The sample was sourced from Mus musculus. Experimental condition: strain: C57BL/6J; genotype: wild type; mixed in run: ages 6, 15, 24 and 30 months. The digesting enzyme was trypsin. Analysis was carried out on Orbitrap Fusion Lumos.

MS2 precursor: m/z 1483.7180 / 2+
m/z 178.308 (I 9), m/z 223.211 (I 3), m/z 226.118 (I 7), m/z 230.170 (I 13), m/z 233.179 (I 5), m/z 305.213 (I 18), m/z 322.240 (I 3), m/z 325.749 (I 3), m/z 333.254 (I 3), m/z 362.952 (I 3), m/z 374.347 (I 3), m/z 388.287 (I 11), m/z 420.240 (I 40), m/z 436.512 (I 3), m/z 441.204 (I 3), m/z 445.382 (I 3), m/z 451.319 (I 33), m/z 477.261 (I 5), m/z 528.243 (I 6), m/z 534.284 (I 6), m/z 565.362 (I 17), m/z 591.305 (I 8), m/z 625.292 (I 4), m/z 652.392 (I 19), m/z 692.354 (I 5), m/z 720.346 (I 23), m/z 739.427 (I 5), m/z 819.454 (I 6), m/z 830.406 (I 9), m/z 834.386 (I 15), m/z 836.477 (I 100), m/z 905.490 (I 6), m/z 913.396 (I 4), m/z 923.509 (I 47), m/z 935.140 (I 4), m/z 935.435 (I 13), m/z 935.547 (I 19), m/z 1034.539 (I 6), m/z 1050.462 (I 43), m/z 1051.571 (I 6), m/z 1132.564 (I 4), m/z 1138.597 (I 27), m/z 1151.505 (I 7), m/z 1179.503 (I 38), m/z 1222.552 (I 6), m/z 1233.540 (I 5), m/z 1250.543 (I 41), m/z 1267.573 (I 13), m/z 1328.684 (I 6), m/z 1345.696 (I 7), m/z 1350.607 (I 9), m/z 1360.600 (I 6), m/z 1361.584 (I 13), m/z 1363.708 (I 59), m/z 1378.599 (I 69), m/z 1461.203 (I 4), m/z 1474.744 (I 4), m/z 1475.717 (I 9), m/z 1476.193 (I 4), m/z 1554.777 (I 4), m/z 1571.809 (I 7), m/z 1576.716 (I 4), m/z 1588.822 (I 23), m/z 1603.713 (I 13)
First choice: [TMTpro]-DGGGENTDEAQPQPQSQSPSSNK[TMTpro]
P(correct): 0.99
Chemical formula: C108[13C]14H194N32[15N]4O49
Precursor mass error: +2.3 ppm
Cleavages seen: 20 of 22
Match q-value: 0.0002
Organism: Mus musculus
Order taken from the database: P12-Q13, P14-Q15
Labelled peaks: 226.118 -> int(QP) | 305.213 -> cleaved tag | 420.240 -> b1 | 451.319 -> y1 | 477.261 -> b2 | 528.243 -> int(PQSQS) | 534.284 -> b3 | 565.362 -> y2 | 591.305 -> b4 | 625.292 -> int(PQSQSP) | 652.392 -> y3 | 692.354 -> a5 | 720.346 -> b5 | 739.427 -> y4 | 819.454 -> y5-NH3 | 834.386 -> b6 | 836.477 -> y5 | 905.490 -> y6-H2O | 923.509 -> y6 | 935.435 -> b7 | 1034.539 -> y7-NH3 | 1050.462 -> b8 | 1051.571 -> y7 | 1138.597 -> y8 | 1151.505 -> a9 | 1179.503 -> b9 | 1222.552 -> a10 | 1250.543 -> b10 | 1345.696 -> y10-H2O | 1350.607 -> a11 | 1360.600 -> b11-H2O | 1361.584 -> b11-NH3 | 1363.708 -> y10 | 1378.599 -> b11 | 1474.744 -> y11-NH3 | 1588.822 -> y12 | 1603.713 -> b13